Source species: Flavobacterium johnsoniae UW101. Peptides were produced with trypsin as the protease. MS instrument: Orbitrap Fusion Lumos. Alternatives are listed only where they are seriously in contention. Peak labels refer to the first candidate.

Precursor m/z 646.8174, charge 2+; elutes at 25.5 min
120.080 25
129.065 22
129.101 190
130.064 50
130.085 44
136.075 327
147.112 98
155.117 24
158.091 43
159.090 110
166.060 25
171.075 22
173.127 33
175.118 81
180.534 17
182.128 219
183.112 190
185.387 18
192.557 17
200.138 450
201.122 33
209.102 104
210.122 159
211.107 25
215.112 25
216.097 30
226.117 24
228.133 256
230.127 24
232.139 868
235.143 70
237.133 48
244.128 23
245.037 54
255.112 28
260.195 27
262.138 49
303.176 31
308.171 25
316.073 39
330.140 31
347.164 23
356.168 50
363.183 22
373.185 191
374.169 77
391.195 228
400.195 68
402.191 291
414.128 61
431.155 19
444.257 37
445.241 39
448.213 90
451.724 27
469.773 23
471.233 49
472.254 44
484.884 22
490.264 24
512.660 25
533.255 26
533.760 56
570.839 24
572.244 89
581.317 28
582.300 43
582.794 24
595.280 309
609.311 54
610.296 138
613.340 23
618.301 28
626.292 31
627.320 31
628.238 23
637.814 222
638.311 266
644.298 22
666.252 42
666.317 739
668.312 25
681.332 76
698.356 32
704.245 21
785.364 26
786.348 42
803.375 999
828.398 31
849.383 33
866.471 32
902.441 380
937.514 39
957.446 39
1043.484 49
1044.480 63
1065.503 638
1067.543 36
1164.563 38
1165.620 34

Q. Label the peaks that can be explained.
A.
175.12  y1 +R
232.14  y2 +G
347.16  y3 +D
448.21  y4 +T
595.28  y5 +F
666.32  y6 +A
803.38  y7 +H
402.19  y7++
902.44  y8 +V
451.72  y8++
1065.50  y9 +Y
533.26  y9++
1164.56  y10 +V
582.79  y10++
228.13  b2 +QV
391.20  b3 +Y
490.26  b4 +V
627.32  b5 +H
698.36  b6 +A
158.09  y1-NH3
215.11  y2-NH3
330.14  y3-NH3
785.36  y7-H2O
786.35  y7-NH3
210.12  b2-H2O
211.11  b2-NH3
373.19  b3-H2O
374.17  b3-NH3
472.25  b4-H2O
609.31  b5-H2O
610.30  b5-NH3
681.33  b6-NH3
828.40  b7-NH3
1043.48  b9-H2O
1044.48  b9-NH3
200.14  a2
637.81  prec-H2O++
638.31  prec-NH3++
209.10  internal HA
237.13  internal VH
308.17  internal VHA
356.17  internal HAF
400.20  internal YVH
471.23  internal YVHA
120.08  Imm-F
136.08  Imm-Y

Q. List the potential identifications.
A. QVYVHAFTDGR
Confidence in the match: 99%
Other possibilities: nothing close

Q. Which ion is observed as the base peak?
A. m/z 803.375 is labelled y7, which refers to the last 7 residues (HAFTDGR), charge 1+.

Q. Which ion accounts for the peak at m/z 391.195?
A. That peak, m/z 391.195, is b3: the first 3 residues (QVY), charge 1+.